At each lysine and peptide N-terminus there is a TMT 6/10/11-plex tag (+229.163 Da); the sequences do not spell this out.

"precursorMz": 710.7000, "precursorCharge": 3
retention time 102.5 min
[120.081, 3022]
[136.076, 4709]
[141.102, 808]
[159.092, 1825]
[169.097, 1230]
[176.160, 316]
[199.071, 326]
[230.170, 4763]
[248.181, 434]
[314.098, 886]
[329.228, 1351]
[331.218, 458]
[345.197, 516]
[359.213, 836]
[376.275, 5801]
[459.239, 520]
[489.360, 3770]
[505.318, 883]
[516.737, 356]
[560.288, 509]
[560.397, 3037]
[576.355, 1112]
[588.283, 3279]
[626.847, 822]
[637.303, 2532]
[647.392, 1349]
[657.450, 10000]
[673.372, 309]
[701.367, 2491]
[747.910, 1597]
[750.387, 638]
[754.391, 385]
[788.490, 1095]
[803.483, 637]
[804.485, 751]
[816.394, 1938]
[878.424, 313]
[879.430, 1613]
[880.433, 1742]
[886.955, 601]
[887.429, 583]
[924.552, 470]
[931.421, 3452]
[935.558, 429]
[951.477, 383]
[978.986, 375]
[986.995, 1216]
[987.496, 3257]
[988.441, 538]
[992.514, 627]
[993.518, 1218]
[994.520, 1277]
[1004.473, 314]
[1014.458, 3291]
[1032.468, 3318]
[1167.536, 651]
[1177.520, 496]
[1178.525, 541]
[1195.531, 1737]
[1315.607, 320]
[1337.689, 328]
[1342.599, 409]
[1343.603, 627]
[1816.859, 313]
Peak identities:
y4: 657.45
y1: 376.28
intact tag: 230.17
imm. Y: 136.08
y2: 489.36
b6: 931.42
b7: 1032.47
b7-H2O: 1014.46
b3: 588.28
y3: 560.40
imm. F: 120.08
b4: 701.37
b5: 816.39
b8: 1195.53
y4^2+: 329.23
internal-PA: 169.10
y5: 788.49
internal-PA-CO: 141.10
a8: 1167.54
b9 isotope: 1343.60
b8-H2O isotope: 1178.53
b2: 459.24
b1: 345.20
a3: 560.29
b8-H2O: 1177.52
y6: 935.56
b9: 1342.60
a7: 1004.47
a4: 673.37
Likeliest peptide: DNEIDDTYFMPALK
Chance of being right: 0.99
Other possibilities: none found
Modified residues: only the fixed ones
Chemical formula: C90[13C]8H150N18[15N]2O30S
Theoretical neutral mass: 2129.0757 Da
Share of listed intensity explained: 67%
Bond coverage: 13 of 13
Species: Drosophila melanogaster
Order not shown by the fragments: none

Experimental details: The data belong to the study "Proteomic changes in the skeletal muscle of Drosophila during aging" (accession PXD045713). Sample from Drosophila melanogaster. Recorded for this sample: run type: fraction series; strain: w1118; material: thorax (skeletal muscle), male; mixed conditions: age 1 week and 8 weeks; fraction: 12. Enzyme: trypsin. Fragment spectra were generated by HCD and measured on Orbitrap Fusion.